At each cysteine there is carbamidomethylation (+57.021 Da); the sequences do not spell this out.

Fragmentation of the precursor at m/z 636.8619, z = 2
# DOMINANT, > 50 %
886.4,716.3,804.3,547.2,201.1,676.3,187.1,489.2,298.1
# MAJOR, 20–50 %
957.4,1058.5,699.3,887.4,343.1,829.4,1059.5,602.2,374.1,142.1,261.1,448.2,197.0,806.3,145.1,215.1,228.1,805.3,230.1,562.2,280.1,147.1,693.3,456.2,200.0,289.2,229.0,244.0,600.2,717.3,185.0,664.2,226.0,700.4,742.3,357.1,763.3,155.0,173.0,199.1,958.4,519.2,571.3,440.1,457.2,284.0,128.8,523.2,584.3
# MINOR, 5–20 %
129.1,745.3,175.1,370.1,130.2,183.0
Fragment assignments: y1 (147.1), a2 (187.1), b2-H2O (197.0), b2 (215.1), y2-NH3 (244.0), y2 (261.1), b3-H2O (298.1), y3-NH3 (357.1), b4-NH3 (370.1), y3 (374.1), y4 (489.2), y11-H2O 2+ (571.3), y5-H2O (584.3), y5 (602.2), y6 (716.3), y6 iso1 (717.3), y7 (829.4), y8 (886.4), y8 iso1 (887.4), y9 (957.4), y9 iso1 (958.4), y10 (1058.5)
Putative peptide: LTTAGLNIDLNK [0.99]
Modified residues: none
Chemical formula: C55H97N15O19
Precursor mass error: +0.6 ppm
Intensity explained: 41%
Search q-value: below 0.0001
Protein's organism: Trichodesmium erythraeum
Order not shown by the fragments: L1-T2

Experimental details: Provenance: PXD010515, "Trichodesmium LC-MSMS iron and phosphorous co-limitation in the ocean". Sample organism: Trichodesmium erythraeum IMS101. Sample details: strain: IMS101. Enzymatic digestion was performed using trypsin. Acquired on Orbitrap Fusion. Fragment m/z values are accurate only to about 0.5.